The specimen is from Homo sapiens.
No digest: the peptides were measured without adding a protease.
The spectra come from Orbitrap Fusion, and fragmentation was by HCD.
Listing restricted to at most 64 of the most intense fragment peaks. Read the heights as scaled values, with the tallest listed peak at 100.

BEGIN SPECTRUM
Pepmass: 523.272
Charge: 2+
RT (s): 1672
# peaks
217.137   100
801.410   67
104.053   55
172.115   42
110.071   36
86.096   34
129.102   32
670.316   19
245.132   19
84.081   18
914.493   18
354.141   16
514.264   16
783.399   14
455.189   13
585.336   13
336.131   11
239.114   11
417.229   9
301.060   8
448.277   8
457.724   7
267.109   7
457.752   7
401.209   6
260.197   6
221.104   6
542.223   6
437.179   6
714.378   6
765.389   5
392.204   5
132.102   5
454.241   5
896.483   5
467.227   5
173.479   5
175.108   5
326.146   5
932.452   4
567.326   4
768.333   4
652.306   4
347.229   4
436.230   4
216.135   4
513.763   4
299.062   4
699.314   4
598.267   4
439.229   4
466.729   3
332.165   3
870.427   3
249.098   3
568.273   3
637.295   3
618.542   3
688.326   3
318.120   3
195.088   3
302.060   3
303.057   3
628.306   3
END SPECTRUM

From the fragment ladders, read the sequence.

The 2+ precursor at m/z 523.272 corresponds to a neutral mass of 1044.529 Da.

y series, read from the C-terminus, starting from water plus a proton (19.018):
y1 132.102: +113.084 = L/I
y2 260.197: +128.095 = K
y3 347.229: +87.032 = S
y4 448.277: +101.048 = T
y5 585.336: +137.059 = H
y6 714.378: +129.042 = E
y7 801.410: +87.032 = S
y8 914.493: +113.083 = L/I
Last y ion to whole peptide (MH+): 131.04 = M

b-ion series, N-terminus onward, starting at 1.007 (a proton):
b2 245.132: +244.125 = perhaps F + P, or L/I + M (order unknown)
b3 332.165: +87.033 = S
b5 598.267: +266.102 = perhaps E + H (order unknown)
b6 699.314: +101.047 = T
From the last b ion up to MH+ less water: 328.21 = a gap, left open

It matches MLSEHTSKL, which is 1044.527 Da by calculation. Note that the steps do not separate L from I.

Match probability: 99%
Interpreted peaks: 217.137 is a(2); 801.410 is y(7); 104.053 is imm. M; 110.071 is imm. H; 86.096 is imm. L/I; 245.132 is b(2); 84.081 is imm. K-NH3; 914.493 is y(8); 354.141 is int. SEH; 514.264 is precursor-H2O++; 783.399 is y(7)-H2O; 455.189 is int. SEHT; 585.336 is y(5); 336.131 is int. SEH-H2O; 239.114 is int. HT; 448.277 is y(4); 457.724 is b(8)++; 267.109 is int. EH; 457.752 is y(8)++; 401.209 is y(7)++; 260.197 is y(2); 221.104 is int. HT-H2O; 714.378 is y(6); 392.204 is y(7)-H2O++; 132.102 is y(1); 454.241 is int. HTSK; 896.483 is y(8)-H2O; 467.227 is int. LSEH; 326.146 is int. HTS; 567.326 is y(5)-H2O; 768.333 is b(7)-H2O; 347.229 is y(3); 216.135 is int. SK; 699.314 is b(6); 598.267 is b(5); 332.165 is b(3); 249.098 is int. EH-H2O